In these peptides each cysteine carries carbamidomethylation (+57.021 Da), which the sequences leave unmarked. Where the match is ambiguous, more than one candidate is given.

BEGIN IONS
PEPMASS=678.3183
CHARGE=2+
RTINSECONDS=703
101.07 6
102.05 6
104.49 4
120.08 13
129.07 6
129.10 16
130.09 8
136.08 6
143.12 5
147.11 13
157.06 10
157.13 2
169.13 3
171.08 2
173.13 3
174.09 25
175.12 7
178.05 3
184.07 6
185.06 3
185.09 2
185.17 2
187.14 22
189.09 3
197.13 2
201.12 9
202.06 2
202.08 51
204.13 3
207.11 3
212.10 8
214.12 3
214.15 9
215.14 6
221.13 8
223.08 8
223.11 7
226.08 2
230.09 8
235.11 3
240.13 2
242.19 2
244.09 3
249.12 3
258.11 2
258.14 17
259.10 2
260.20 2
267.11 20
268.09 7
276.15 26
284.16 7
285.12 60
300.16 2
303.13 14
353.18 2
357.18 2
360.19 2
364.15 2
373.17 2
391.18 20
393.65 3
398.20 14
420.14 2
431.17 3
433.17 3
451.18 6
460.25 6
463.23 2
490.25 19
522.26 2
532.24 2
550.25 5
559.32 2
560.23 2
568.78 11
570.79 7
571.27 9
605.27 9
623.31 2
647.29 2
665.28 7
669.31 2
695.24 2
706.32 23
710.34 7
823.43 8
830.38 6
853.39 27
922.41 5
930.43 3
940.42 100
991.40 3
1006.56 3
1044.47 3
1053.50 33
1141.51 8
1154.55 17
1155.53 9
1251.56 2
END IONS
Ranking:
* NSTISFTDVDEK | 99%
Molecular formula: C57H90N14O24 | Intensity explained: 69% | Cleavages seen: 10 of 11 | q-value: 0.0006 | Observed mass: 1354.622 Da | Order not shown by the fragments: N1-S2
Peaks accounted for:
| m/z | ion |
|---|---|
| 940.42 | y_8 |
| 285.12 | b_3-H2O |
| 202.08 | b_2 |
| 1053.50 | y_9 |
| 853.39 | y_7 |
| 276.15 | y_2 |
| 174.09 | a_2 |
| 706.32 | y_6 |
| 187.14 | internal TI-CO |
| 391.18 | y_3 |
| 490.25 | y_4 |
| 1154.55 | y_10 |
| 258.14 | y_2-H2O |
| 129.10 | y_1-H2O |
| 303.13 | b_3 |
| 398.20 | b_4-H2O |
| 147.11 | y_1 |
| 120.08 | immonium F |
| 568.78 | y_10-H2O 2+ |
| 605.27 | y_5 |
| 201.12 | internal IS |
| 130.09 | y_1-NH3 |
| 221.13 | internal FT-CO |
| 215.14 | internal TI |
| 102.05 | immonium E |
| 451.18 | internal SFTD |
| 184.07 | b_2-H2O |
| 922.41 | y_8-H2O |
| 235.11 | internal SF |
| 185.06 | b_2-NH3 |
| 431.17 | internal TDVD |
| 207.11 | internal SF-CO |
| 249.12 | internal FT |
| 189.09 | internal ST |
| 173.13 | internal IS-CO |
| 364.15 | internal FTD |
| 373.17 | y_3-H2O |
| 197.13 | internal TI-H2O |
| 171.08 | internal ST-H2O |
| 669.31 | p-H2O 2+ |

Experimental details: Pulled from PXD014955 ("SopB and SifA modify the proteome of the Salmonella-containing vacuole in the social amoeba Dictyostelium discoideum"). The study's record names Dictyostelium discoideum and Salmonella enterica subsp. enterica serovar Typhimurium str. 14028S. The sample: fraction: gel slice 4. The protease here was trypsin. Instrument used: Q Exactive. Fragmentation used: HCD.